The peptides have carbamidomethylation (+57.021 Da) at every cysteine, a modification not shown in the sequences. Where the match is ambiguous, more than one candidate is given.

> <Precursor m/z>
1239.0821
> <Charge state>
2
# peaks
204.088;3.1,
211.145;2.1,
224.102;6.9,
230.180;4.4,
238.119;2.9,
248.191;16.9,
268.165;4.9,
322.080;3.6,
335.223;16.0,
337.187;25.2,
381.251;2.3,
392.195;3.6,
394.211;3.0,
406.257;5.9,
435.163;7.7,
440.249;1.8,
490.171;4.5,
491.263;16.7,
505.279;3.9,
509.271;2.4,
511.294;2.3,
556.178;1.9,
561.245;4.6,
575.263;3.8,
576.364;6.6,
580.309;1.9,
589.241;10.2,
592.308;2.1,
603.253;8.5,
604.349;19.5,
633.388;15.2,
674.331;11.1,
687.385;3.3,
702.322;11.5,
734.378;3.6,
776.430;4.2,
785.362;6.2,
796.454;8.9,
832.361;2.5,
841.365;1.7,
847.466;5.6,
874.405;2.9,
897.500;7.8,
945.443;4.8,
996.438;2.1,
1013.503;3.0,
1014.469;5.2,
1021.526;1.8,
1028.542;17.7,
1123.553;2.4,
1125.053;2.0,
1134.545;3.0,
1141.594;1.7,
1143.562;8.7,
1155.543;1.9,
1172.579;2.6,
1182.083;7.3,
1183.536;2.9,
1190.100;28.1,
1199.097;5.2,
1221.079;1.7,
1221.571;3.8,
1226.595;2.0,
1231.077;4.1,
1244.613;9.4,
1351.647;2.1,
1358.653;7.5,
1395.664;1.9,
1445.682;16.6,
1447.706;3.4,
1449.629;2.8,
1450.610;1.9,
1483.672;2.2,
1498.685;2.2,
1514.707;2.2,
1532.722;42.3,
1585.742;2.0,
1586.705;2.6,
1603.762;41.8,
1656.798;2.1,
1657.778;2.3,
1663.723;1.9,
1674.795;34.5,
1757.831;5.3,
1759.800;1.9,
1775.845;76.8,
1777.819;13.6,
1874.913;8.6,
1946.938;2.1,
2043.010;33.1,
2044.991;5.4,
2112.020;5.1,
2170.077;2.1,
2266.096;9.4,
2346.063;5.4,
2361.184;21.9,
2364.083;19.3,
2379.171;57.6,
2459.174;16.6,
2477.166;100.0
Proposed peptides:
1) IPGS(+79.97)PAVTAASSNTDMTYGGLASPK(+4.03) (99%)
Modifications: phosphorylation on S4 and a SILAC label on K25; Molecular formula: C102H162[2H]4N27O40PS; Calculated mass: 2476.1495 Da; Share of listed intensity explained: 75%; Backbone bonds with an ion: 21 of 24; Taxon: Homo sapiens; Precursor neutral mass: 2476.150 Da; Order not shown by the fragments: P5-A6, G20-L21, P24-K25
Peak assignments: 211.145 b2, 230.180 y2-H2O, 248.191 y2, 268.165 b3, 322.080 internal PGS(+79.97), 335.223 y3, 337.187 b4-H3PO4, 406.257 y4, 435.163 b4, 440.249 internal PAVTA, 490.171 internal PGS(+79.97)PA, 505.279 b6-H3PO4, 575.263 a6, 576.364 y6, 589.241 internal PGS(+79.97)PAV, 603.253 b6, 604.349 b7-H3PO4, 633.388 y7, 674.331 a7, 702.322 b7, 776.430 b9-H3PO4, 785.362 b8-H2O, 796.454 y8, 847.466 b10-H3PO4, 874.405 b9, 897.500 y9, 945.443 b10, 1013.503 y21-NH3^2, 1014.469 b11-H2O, 1021.526 b12-H3PO4, 1028.542 y10, 1143.562 y11, 1190.100 precursor-H3PO4^2, 1226.595 y12-H2O, 1244.613 y12, 1351.647 b15-H3PO4, 1358.653 y13, 1445.682 y14, 1449.629 b15, 1514.707 y15-H2O, 1532.722 y15, 1585.742 y16-H2O, 1603.762 y16, 1656.798 y17-H2O, 1657.778 y17-NH3, 1663.723 b17-H2O, 1674.795 y17, 1757.831 y18-H2O, 1775.845 y18, 1874.913 y19, 2043.010 y21, 2044.991 b22-H3PO4, 2112.020 y22-H3PO4, 2266.096 y24-H3PO4, 2346.063 y24-H2O, 2364.083 y24, 2477.166 precursor

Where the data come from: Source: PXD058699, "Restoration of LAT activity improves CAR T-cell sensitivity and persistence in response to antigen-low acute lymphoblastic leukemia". Organism of origin: Homo sapiens. The sample was digested using trypsin. Data were collected on Q Exactive HF-X. Fragment m/z values are singly charged equivalents where a charge could be assigned, and as recorded otherwise.